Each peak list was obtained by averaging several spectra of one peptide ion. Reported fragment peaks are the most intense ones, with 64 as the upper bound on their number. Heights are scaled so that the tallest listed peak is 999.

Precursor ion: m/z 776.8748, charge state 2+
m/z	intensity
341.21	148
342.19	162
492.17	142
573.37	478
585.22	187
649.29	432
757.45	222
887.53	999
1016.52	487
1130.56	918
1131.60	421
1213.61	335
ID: QFM[Oxidation]NELNSGLDLR
Confidence: probable, 90%
Mods: oxidation on M3
Source protein: Cytidine deaminase (cdd, P0ABF6)
Protein positions: 134-146
Species: Escherichia coli
Order not shown by the fragments: Q1-M3, L6-S8, G9-R13
Annotation: 573.37 y5 | 887.53 y8 | 1016.52 y9 | 1130.56 y10 | 757.45 y7-17 | 649.29 b5-17 | 1131.60 y10 M+1

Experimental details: Sample from Escherichia coli. MS/MS fragmentation: HCD. The fragment scans are low resolution (about ±0.5 m/z).